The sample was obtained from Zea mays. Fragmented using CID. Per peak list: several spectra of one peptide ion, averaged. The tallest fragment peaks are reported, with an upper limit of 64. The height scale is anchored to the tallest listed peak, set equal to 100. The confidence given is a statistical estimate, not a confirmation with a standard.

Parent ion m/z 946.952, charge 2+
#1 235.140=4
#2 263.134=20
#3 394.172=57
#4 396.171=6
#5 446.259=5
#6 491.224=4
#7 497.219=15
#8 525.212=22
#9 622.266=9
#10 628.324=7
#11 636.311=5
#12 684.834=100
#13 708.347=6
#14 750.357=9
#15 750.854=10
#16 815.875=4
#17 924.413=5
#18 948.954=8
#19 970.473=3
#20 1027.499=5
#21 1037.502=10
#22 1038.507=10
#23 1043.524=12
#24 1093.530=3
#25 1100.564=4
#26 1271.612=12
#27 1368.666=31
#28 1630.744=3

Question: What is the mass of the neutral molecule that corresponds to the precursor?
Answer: The expression (m/z − 1.00728) × 2 evaluates to 1891.889 Da.

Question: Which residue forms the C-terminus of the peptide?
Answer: K = lysine.

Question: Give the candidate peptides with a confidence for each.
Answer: YVMMPPFGYVFDGIEK
Chance of being right: 99%
Alternatives: none close

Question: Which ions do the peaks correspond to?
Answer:
- y(12) 2+, 684.83
- b(3), 394.17
- y(12), 1368.67
- b(4), 525.21
- b(2), 263.13
- a(4), 497.22
- y(11), 1271.61
- y(13) 2+ isotope, 750.85
- b(5), 622.27
- y(13) 2+, 750.36
- y(6), 708.35
- y(9), 1027.50
- y(4), 446.26
- y(11) 2+, 636.31
- y(14) 2+, 815.88
- a(2), 235.14
- y(8), 970.47
- y(14), 1630.74

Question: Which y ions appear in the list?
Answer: y4, y6, y8, y9, y11, y12, y13 and y14.